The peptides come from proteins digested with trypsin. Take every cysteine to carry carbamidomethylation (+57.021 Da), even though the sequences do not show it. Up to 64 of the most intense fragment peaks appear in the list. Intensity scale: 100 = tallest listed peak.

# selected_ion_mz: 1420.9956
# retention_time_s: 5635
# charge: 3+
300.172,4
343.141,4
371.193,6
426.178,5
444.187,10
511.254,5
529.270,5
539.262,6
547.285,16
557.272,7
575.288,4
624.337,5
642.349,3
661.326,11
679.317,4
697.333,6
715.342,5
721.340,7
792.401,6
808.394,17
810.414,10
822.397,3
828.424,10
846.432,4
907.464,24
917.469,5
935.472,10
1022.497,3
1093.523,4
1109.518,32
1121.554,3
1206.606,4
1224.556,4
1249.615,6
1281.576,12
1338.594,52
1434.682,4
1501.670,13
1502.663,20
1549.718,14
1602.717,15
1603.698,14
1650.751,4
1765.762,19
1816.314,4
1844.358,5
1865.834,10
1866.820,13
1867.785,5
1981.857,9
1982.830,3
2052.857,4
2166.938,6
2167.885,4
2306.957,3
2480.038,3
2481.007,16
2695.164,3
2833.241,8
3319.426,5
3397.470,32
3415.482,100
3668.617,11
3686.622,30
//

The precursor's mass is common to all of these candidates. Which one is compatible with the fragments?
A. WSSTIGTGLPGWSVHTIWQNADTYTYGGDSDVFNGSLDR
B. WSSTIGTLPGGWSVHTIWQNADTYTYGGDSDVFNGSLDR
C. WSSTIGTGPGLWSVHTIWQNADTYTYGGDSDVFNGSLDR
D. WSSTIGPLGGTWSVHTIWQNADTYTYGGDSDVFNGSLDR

B. How many b and y ions does each candidate match? 19 for A, 21 for B, 19 for C and 19 for D.

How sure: 99%
Assigned peaks: {"300.172": "internal-IW", "343.141": "b3-H2O", "444.187": "b4-H2O", "529.270": "y5-H2O", "547.285": "y5", "557.272": "b5-H2O", "575.288": "b5", "661.326": "y6", "715.342": "b7-H2O", "808.394": "y7", "828.424": "b8-H2O", "846.432": "b8", "907.464": "y8", "1022.497": "y9", "1109.518": "y10", "1224.556": "y11", "1281.576": "y12", "1338.594": "y13", "1501.670": "y14", "1502.663": "y14 isotope", "1602.717": "y15", "1650.751": "y30-H2O++", "1765.762": "y16", "1866.820": "y17", "1981.857": "y18", "2052.857": "y19", "2166.938": "y20", "2695.164": "y24", "3397.470": "y31-H2O", "3415.482": "y31", "3668.617": "y34-H2O", "3686.622": "y34"}